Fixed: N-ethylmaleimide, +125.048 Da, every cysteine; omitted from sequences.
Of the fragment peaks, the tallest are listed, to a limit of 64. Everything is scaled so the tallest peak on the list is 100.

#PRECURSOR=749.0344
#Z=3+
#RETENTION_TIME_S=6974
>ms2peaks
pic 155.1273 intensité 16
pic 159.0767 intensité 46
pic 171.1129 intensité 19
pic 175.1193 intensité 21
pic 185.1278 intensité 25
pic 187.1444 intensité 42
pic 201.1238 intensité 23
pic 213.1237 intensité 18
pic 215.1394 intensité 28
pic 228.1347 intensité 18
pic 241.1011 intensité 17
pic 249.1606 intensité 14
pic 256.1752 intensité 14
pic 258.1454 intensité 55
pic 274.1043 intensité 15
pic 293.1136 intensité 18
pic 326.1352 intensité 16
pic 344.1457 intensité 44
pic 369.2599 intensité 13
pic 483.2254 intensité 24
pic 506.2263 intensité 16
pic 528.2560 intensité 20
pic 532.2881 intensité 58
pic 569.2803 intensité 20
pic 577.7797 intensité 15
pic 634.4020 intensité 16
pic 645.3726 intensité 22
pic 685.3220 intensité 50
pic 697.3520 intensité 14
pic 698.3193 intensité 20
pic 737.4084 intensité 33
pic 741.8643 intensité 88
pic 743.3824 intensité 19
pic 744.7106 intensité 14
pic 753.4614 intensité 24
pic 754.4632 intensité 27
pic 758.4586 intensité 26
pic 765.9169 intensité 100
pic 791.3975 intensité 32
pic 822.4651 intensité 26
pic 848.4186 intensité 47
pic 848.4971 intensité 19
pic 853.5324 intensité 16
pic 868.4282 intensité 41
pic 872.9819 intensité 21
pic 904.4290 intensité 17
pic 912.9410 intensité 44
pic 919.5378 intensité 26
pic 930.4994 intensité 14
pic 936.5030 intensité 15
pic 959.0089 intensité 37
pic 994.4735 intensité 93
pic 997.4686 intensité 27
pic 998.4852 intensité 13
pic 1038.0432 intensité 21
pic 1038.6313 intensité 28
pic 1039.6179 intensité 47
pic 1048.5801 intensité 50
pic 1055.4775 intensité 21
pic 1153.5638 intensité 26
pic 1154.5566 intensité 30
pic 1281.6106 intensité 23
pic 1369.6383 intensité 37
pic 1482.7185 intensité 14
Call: TGVYENVISEGVEGIEHQER, probability 99%
PTMs: none; Molecular formula: C95H149N27O36; Theoretical neutral mass: 2244.0659 Da; Intensity explained: 38%; Bond coverage: 13 of 19; Species: Drosophila melanogaster; Measured neutral mass: 2244.081 Da
Fragment matches: 175.12 y1, 569.28 y4, 698.32 y5, 868.43 y7, 997.47 y8, 1153.56 y10, 1369.64 y12, 685.32 y12^2, 1482.72 y13, 741.86 y13^2, 791.40 y14^2, 848.42 y15^2, 912.94 y16^2, 994.47 y17^2, 159.08 b2, 258.15 b3, 904.43 y16-NH3^2, 274.10 int SEG, 506.23 int VYEN

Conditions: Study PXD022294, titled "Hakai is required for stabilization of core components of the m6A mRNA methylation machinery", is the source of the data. The biological source of the sample is Drosophila melanogaster. Sample conditions: strain: S2R+; material: cells; silac mix: Hakai knockdown (heavy) vs lacZ control knockdown (light), forward. Proteolysis was carried out with trypsin. Instrument: Q Exactive Plus; fragmentation: HCD.